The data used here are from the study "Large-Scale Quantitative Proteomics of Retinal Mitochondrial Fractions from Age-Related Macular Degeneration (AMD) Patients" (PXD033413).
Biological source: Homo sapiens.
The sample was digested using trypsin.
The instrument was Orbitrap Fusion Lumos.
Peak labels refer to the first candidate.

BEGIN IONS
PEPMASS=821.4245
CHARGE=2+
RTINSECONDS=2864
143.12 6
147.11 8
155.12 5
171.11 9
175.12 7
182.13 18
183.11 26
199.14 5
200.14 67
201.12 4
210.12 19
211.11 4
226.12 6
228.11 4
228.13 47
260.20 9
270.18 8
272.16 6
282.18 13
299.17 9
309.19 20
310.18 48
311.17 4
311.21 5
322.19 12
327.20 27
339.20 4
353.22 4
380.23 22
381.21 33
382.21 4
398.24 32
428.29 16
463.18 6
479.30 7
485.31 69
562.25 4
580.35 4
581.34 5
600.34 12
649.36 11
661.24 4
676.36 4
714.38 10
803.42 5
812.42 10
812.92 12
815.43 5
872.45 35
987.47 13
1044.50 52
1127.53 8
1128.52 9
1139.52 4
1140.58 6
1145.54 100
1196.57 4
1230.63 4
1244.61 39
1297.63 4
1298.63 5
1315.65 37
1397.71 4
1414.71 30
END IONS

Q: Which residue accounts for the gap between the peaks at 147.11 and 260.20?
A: Peak-to-peak difference 113.09; matches leucine or isoleucine (L/I), residue mass 113.08.

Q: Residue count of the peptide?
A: It has 17 residues.

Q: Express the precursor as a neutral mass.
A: Mass (neutral) 1640.834 Da, computed as (m/z − 1.00728) × 2.

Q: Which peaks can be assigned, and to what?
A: y1 (147.11) | y2 (260.20) | y4 (428.29) | y5 (485.31) | y6 (600.34) | y7 (714.38) | y8 (815.43) | y9 (872.45) | y10 (987.47) | y11 (1044.50) | y12 (1145.54) | y13 (1244.61) | y14 (1315.65) | y15 (1414.71) | b2 (228.13) | b3 (327.20) | b4 (398.24) | y12-H2O (1127.53) | y12-NH3 (1128.52) | y14-H2O (1297.63) | y14-NH3 (1298.63) | b2-H2O (210.12) | b2-NH3 (211.11) | b3-H2O (309.19) | b3-NH3 (310.18) | b4-H2O (380.23) | b4-NH3 (381.21) | b5-H2O (479.30) | b6-H2O (580.35) | b12-H2O (1139.52) | b13-H2O (1196.57) | a2 (200.14) | precursor-H2O^2+ (812.42) | internal VA-CO (143.12) | internal VA (171.11) | internal VT-H2O (183.11) | internal VV (199.14) | internal VT (201.12) | internal GPA (226.12) | internal VVA (270.18) | internal AVT (272.16) | internal PAL (282.18) | internal GPAL (339.20) | precursor-H2O^2+ M+1 (812.92)

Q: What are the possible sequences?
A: QVVAVTGDGTNDGPALK [confident]

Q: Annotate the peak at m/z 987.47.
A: The ion y10 gives the peak at m/z 987.47; it corresponds to the last 10 residues (DGTNDGPALK), charge 1+.

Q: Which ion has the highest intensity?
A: What appears at m/z 1145.54 is y12, namely the last 12 residues (TGDGTNDGPALK), charge 1+.

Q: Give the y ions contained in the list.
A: y1, y2, y4, y5, y6, y7, y8, y9, y10, y11, y12, y13, y14 and y15.

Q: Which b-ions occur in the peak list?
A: b2, b3 and b4.